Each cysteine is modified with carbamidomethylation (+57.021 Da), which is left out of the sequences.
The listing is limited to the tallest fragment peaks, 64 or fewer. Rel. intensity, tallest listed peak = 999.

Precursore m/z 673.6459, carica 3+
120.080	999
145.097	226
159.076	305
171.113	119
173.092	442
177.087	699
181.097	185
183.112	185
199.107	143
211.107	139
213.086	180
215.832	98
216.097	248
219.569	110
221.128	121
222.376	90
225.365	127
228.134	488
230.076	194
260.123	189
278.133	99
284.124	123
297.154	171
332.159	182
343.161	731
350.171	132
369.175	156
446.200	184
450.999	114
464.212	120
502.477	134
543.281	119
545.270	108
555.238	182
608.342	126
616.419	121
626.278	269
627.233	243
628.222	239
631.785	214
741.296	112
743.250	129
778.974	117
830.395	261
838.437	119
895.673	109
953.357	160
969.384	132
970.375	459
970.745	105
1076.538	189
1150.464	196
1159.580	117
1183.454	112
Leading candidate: INDPDANNDPTLVNTFTAS (prob. 90%)
Modified residues: none
Share of listed intensity explained: 46%
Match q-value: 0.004
Protein match: Uncharacterized protein (NVIE_016740, A0A060HS03)
Precursor neutral mass: 2017.916 Da
Identified fragments:
120.080	999 imm. F
145.097	226 unassigned
159.076	305 y2-H2O
171.113	119 unassigned
173.092	442 unassigned
177.087	699 y2
181.097	185 unassigned
183.112	185 unassigned
199.107	143 unassigned
211.107	139 b2-NH3
213.086	180 unassigned
215.832	98 unassigned
216.097	248 unassigned
219.569	110 unassigned
221.128	121 unassigned
222.376	90 unassigned
225.365	127 unassigned
228.134	488 b2
230.076	194 unassigned
260.123	189 y3-H2O
278.133	99 y3
284.124	123 internal PDA
297.154	171 unassigned
332.159	182 internal TFT-H2O
343.161	731 b3
350.171	132 internal TFT
369.175	156 unassigned
446.200	184 unassigned
450.999	114 unassigned
464.212	120 internal NTFT
502.477	134 unassigned
543.281	119 unassigned
545.270	108 unassigned
555.238	182 b5
608.342	126 unassigned
616.419	121 unassigned
626.278	269 b6
627.233	243 internal PDANND
628.222	239 unassigned
631.785	214 unassigned
741.296	112 unassigned
743.250	129 unassigned
778.974	117 unassigned
830.395	261 unassigned
838.437	119 unassigned
895.673	109 unassigned
953.357	160 unassigned
969.384	132 b9
970.375	459 unassigned
970.745	105 unassigned
1076.538	189 unassigned
1150.464	196 b11-NH3
1159.580	117 unassigned
1183.454	112 unassigned

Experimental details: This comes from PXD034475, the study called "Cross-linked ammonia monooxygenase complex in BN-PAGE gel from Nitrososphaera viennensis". Sample: Nitrososphaera viennensis EN76. Sample conditions: strain: EN76; material: membrane protein complex (ammonia monooxygenase band); treatment: DSSO cross-linking; medium: freshwater medium with ammonium chloride and pyruvate, continuous culture; extract: DDM membrane extract, BN-PAGE band 7. enzyme=trypsin. Note that the data were acquired on Q Exactive HF with HCD fragmentation.